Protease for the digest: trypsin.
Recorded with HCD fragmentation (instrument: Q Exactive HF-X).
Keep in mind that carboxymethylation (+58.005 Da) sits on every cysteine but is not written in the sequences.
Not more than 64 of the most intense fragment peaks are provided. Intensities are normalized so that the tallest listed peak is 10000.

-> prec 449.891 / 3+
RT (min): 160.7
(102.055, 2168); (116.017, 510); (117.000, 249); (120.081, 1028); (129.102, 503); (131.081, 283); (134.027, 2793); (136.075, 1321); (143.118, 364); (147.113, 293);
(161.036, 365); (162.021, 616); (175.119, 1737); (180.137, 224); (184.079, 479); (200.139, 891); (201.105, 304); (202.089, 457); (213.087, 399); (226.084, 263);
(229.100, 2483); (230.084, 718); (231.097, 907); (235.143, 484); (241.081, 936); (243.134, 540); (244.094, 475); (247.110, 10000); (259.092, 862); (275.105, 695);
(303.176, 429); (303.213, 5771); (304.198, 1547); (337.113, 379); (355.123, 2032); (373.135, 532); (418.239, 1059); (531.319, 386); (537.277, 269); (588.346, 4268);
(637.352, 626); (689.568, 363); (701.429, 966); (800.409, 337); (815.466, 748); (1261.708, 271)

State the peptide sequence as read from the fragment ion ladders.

The precursor m/z of 449.891 at charge 3+ translates to a neutral mass of 1346.651 Da.

y fragments, read from the C-terminus, starting with one water and one proton (19.018):
y1 175.119: +156.101 = R
y2 303.213: +128.094 = K
y3 418.239: +115.026 = D
y4 531.319: +113.080 = L/I
y5 588.346: +57.027 = G
y6 701.429: +113.083 = L/I
y7 815.466: +114.037 = N
How far from the last y ion to MH+? 532.19 = a gap, left open

Together the steps give <gap 532.19>NLGLDKR, with each open stretch written as its mass. L is written for L/I.

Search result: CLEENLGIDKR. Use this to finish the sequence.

The gap of 532.19 is C[+58.0055]LEE, calculated 532.184.
The whole peptide comes to 1346.650 Da, against 1346.651 measured.

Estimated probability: 99%
Peaks accounted for:
| m/z | ion |
|---|---|
| 102.055 | Imm-E |
| 134.027 | a1 |
| 175.119 | y1 |
| 231.097 | int(EE-CO) |
| 241.081 | int(EE-H2O) |
| 243.134 | int(LE) |
| 244.094 | int(EN) |
| 247.110 | a2 |
| 259.092 | int(EE) |
| 275.105 | b2 |
| 303.213 | y2 |
| 355.123 | int(EEN-H2O) |
| 373.135 | int(EEN) |
| 418.239 | y3 |
| 531.319 | y4 |
| 537.277 | y9²⁺ |
| 588.346 | y5 |
| 701.429 | y6 |
| 815.466 | y7 |